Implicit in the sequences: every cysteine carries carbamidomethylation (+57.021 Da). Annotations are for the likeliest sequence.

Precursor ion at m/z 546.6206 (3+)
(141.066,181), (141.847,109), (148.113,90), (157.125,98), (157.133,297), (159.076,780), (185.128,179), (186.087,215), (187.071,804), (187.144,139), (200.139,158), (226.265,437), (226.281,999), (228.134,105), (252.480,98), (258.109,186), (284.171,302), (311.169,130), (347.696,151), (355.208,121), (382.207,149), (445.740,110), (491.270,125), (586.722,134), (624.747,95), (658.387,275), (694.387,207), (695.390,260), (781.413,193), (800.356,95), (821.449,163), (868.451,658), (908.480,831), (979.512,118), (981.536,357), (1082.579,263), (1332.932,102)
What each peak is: [(284.171, "y2"), (355.208, "y3"), (694.387, "y6"), (347.696, "y6(2+)"), (781.413, "y7"), (868.451, "y8"), (981.536, "y9"), (491.270, "y9(2+)"), (1082.579, "y10"), (187.071, "b2"), (258.109, "b3"), (382.207, "y7-18(2+)"), (159.076, "a2"), (186.087, "int AN"), (200.139, "int NL-28"), (228.134, "int NL")]
Candidate: DAAANLTISSPLEAHK (secure)
Elemental formula: C70H116N20O25; Monoisotopic mass: 1636.8420 Da; Precursor mass error: -1.3 ppm; Share of listed intensity explained: 49%; Measured neutral mass: 1636.840 Da; Residues whose order the peaks leave open: D1-A2, A4-L6, P11-E13, H15-K16

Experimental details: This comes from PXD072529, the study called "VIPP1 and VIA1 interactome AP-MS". Species in the dataset: Synechocystis sp. PCC 6803 and Chlamydomonas reinhardtii. The sample: extract: co-immunoprecipitation eluate, in-gel trypsin digest. Protein digestion was performed with trypsin. Peptides were fragmented with HCD.